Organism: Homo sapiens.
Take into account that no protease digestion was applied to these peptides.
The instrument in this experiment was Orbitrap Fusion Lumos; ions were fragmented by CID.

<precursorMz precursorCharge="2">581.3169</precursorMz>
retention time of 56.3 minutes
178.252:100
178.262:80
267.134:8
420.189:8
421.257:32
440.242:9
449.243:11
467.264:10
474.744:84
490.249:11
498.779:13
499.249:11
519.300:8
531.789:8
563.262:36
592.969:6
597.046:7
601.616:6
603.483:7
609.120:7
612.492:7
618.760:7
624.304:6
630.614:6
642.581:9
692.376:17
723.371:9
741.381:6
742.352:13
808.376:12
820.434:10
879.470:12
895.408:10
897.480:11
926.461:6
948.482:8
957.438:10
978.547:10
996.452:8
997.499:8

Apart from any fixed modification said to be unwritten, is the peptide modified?
No reportable modification.

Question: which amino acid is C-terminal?
Phenylalanine, symbol F.

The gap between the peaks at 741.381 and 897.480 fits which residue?
With a residue mass of 156.101, arginine (R) matches the gap of 156.099.

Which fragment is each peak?
y3 = 421.257, y6 = 692.376, y7 = 820.434, y8++ = 467.264, b7 = 741.381, b8 = 897.480, b8++ = 449.243, b9++ = 498.779, b6-H2O = 624.304, b7-H2O = 723.371, b8-H2O = 879.470, b8-H2O++ = 440.242, b9-H2O = 978.547

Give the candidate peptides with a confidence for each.
- EVIQDGVRVF (0.99)

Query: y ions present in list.
y3, y6, y7 and y8.

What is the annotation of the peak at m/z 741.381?
At m/z 741.381 the ion is b7, which denotes the first 7 residues (EVIQDGV), charge 1+.

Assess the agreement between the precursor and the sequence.
The deviation from the calculated m/z of 581.3168 is +0.2 ppm.